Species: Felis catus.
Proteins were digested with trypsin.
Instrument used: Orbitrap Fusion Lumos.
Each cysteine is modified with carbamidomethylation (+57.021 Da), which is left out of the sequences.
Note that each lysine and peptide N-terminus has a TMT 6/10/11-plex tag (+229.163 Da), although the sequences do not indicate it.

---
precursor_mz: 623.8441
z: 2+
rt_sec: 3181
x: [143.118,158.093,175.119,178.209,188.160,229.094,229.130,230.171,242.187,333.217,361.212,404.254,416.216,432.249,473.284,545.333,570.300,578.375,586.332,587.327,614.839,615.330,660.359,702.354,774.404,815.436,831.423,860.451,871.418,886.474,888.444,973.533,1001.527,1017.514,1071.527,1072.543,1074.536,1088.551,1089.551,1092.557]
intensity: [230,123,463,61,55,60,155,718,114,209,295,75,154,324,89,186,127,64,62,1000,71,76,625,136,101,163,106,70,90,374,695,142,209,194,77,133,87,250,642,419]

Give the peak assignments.
175.119 (y1) | 473.284 (y5) | 587.327 (y6) | 702.354 (y7) | 815.436 (y8) | 886.474 (y9) | 361.212 (b1) | 432.249 (b2) | 545.333 (b3) | 660.359 (b4) | 774.404 (b5) | 831.423 (b6) | 888.444 (b7) | 1001.527 (b8) | 158.093 (y1-NH3) | 229.130 (y2-NH3) | 570.300 (y6-NH3) | 871.418 (b7-NH3) | 333.217 (a1) | 404.254 (a2) | 860.451 (a7) | 973.533 (a8) | 614.839 (precursor-H2O^2) | 615.330 (precursor-NH3^2) | 229.094 (int NGG) | 230.171 (whole tag)

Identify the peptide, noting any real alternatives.
MALDNGGLAR
Confidence: almost certain
Close rivals: none close

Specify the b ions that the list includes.
b1, b2, b3, b4, b5, b6, b7 and b8.

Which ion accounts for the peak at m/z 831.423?
The peak at m/z 831.423 is the ion b6, which here means the first 6 residues (MALDNG), charge 1+.

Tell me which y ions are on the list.
y1, y5, y6, y7, y8 and y9.

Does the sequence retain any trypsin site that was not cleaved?
No, none.